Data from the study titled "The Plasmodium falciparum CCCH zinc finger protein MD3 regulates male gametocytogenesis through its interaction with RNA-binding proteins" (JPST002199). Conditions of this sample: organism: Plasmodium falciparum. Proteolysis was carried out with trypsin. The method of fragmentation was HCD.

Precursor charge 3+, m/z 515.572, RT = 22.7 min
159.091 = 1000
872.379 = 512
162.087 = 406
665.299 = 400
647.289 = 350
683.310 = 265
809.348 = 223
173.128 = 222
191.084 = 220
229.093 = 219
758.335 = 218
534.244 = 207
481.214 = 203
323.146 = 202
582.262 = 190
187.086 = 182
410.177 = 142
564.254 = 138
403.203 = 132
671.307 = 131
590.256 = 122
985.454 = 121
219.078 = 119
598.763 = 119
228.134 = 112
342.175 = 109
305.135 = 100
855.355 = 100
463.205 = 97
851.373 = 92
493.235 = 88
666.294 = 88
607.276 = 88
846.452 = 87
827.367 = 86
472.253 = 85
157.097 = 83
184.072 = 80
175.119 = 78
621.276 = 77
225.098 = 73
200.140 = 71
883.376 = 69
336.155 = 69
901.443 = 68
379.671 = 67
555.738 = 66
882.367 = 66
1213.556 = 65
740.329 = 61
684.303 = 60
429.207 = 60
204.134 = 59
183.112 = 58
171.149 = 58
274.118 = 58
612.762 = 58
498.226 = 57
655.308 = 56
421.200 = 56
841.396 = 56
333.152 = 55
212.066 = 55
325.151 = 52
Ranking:
  MSLNNINSHMNNR [99%]
Formula: C60H101N23O21S2
Calculated monoisotopic mass: 1543.6984 Da
Explained intensity: 29%
Bonds covered: 9 of 12
Order taken from the database: M1-S2
Marked peaks: y7 (872.379), a2 (191.084), y6 (758.335), y4 (534.244), y3 (403.203), y5 (671.307), y8 (985.454), b2 (219.078), y10-NH3++ (598.763), internal LNN (342.175), y7-NH3 (855.355), y8++ (493.235), y10++ (607.276), y1 (175.119), y5++ (336.155), y6++ (379.671), y10 (1213.556), y6-H2O (740.329), internal SLNN (429.207), y11-NH3++ (655.308)